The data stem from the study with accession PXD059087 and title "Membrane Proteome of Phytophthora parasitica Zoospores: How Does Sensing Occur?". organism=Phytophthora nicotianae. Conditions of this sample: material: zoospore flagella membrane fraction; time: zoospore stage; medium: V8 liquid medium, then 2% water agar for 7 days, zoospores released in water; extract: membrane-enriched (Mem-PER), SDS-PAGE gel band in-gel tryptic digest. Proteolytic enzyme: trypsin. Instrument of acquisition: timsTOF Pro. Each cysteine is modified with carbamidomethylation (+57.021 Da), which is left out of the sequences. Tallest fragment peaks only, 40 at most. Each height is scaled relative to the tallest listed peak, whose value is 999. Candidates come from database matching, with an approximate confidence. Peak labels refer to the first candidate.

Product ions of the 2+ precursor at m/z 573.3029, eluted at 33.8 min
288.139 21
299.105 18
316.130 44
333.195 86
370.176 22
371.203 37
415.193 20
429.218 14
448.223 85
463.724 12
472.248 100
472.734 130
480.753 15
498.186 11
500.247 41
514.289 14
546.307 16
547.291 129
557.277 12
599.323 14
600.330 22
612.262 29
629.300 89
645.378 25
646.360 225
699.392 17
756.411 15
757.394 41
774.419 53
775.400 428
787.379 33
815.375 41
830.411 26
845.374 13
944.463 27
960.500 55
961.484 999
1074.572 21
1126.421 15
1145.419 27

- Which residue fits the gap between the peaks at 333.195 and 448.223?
  The two peaks differ by 115.028; this matches asparagine (N) with deamidation, residue mass 115.027.

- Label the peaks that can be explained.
  y(2) (333.195), y(3) (448.223), y(4) (547.291), y(5) (646.360), y(6) (775.400), y(7) (961.484), y(8) (1074.572), b(4) (500.247), b(5) (599.323), y(6)-H2O (757.394), y(7)-NH3 (944.463), y(7)-H2O^2+ (472.248), y(7)-NH3^2+ (472.734), int. WE (316.130), int. IWE (429.218)

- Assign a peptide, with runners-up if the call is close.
  AIWEVVN(+0.98)WK, very high, 99%

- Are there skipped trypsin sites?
  Zero.

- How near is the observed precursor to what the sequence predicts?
  The calculated m/z equals 573.3031; accordingly, the error equals -0.4 ppm.